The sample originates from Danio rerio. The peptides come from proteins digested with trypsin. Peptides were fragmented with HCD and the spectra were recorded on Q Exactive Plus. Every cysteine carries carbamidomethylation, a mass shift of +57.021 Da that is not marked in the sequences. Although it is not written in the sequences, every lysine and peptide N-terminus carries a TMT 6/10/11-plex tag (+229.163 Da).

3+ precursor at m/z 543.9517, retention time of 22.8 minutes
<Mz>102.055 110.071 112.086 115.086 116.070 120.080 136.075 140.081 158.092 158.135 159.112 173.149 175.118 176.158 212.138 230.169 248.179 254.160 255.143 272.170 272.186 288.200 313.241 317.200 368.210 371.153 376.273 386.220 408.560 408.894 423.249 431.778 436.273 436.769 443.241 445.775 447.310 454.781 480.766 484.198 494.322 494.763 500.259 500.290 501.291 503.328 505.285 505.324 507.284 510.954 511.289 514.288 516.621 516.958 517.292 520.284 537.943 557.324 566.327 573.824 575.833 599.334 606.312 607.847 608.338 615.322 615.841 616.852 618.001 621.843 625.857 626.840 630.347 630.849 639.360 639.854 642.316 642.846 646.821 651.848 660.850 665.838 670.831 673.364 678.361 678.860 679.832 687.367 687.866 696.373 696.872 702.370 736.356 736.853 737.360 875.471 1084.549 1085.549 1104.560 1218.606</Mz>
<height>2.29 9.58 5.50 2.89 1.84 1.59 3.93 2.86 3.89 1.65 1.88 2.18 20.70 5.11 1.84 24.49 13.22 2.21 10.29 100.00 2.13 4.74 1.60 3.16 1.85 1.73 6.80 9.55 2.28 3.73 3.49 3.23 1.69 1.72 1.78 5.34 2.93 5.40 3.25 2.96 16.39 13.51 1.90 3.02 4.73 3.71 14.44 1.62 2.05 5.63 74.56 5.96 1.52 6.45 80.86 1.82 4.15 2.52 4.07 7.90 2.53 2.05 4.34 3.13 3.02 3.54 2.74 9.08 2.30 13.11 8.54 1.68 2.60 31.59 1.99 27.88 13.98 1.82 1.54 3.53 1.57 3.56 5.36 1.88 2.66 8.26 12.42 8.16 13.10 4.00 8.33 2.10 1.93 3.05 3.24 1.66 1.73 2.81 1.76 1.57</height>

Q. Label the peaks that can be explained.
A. 175.118 (y1 +R) | 272.170 (y2 +P) | 642.316 (y6) | 500.290 (y7²⁺ +K) | 573.824 (y8²⁺ +F) | 317.200 (b1 +S) | 484.198 (b2 +S(ph)) | 494.763 (b4²⁺ +FK) | 615.322 (b7²⁺ +PGS) | 679.832 (b8²⁺ +E) | 158.092 (y1-NH3) | 254.160 (y2-H2O) | 255.143 (y2-NH3) | 608.338 (y9-H3PO4²⁺) | 386.220 (b2-H3PO4) | 445.775 (b4-H3PO4²⁺) | 566.327 (b7-H3PO4²⁺) | 606.312 (b7-H2O²⁺) | 630.849 (b8-H3PO4²⁺) | 670.831 (b8-H2O²⁺) | 511.289 (precursor-H3PO4³⁺) | 537.943 (precursor-H2O³⁺) | 371.153 (internal PGSE) | 102.055 (immonium E) | 112.086 (immonium R-NH3) | 120.080 (immonium F) | 230.169 (intact tag)

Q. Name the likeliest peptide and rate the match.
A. SS(ph)FKPGSEPR (0.98)

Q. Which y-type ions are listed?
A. y1, y2, y6, y7 and y8.